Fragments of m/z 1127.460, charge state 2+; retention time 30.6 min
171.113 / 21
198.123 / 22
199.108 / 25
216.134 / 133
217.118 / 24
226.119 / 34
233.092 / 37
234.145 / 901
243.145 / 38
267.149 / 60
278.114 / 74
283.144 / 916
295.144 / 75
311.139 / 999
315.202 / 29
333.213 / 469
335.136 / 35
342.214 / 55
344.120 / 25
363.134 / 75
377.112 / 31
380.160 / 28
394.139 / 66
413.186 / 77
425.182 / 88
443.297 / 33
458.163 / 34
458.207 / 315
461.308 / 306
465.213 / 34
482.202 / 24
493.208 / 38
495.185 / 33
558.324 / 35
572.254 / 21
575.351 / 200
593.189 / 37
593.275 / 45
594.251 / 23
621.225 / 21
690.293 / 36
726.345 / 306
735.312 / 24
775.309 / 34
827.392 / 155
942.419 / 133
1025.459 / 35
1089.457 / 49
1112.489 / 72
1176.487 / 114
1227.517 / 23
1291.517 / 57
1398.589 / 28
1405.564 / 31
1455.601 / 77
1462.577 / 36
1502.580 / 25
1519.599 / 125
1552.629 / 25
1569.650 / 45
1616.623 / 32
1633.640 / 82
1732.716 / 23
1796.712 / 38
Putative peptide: YFFYNGGNDSM(ox)DTC(triox)NKVSK - 90%
Modifications: oxidation on M11 and trioxidation on C14
Formula: C95H136N24O36S2
Calculated monoisotopic mass: 2252.8990 Da
Share of listed intensity explained: 92%
Cleavages seen: 16 of 18
Residues whose order the peaks leave open: Y1-F2, S18-K19
Assigned peaks:
ion	m/z
y2-H2O	216.134
y2-NH3	217.118
y2	234.145
int(NK)	243.145
int(FF-CO)	267.149
int(YN)	278.114
a2	283.144
int(FF)	295.144
b2	311.139
y3-H2O	315.202
y3	333.213
int(YNG)	335.136
int(NKV)	342.214
int(GGND)	344.120
int(C(triox)NK)	394.139
int(FYN)	425.182
y4-H2O	443.297
b3	458.207
y4	461.308
int(FYNG)	482.202
int(C(triox)NKV)	493.208
int(TC(triox)NK)	495.185
y5-NH3	558.324
int(FFYN)	572.254
y5	575.351
y6	726.345
b5	735.312
b6-NH3	775.309
y7	827.392
y8	942.419
y9-CH4SO	1025.459
y9	1089.457
y10-CH4SO	1112.489
y10	1176.487
y11-CH4SO	1227.517
y11	1291.517
y13-CH4SO	1398.589
y12	1405.564
y14-CH4SO	1455.601
y13	1462.577
y14-NH3	1502.580
y14	1519.599
y15-CH4SO	1569.650
y15-NH3	1616.623
y15	1633.640
y16-CH4SO	1732.716
y16	1796.712

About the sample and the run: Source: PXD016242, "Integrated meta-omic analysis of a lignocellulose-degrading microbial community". A cellulose-degrading, methane-producing microbial consortium (SEM1b) enriched from a biogas reactor was grown on spruce cellulose and sampled over its life cycle at eight time points in triplicate flasks. Metaproteomics, with metatranscriptomics and metabolomics, was used to estimate absolute protein and RNA levels and protein-to-RNA ratios per population over time. Sample conditions: organism: SEM1b microbial consortium (Ruminiclostridium thermocellum, Coprothermobacter proteolyticus, Methanothermobacter thermautotrophicus and others); material: cells from culture; medium: spruce cellulose medium; time: 23 h. The digestion used trypsin. MS instrument: Q Exactive | fragmentation: HCD.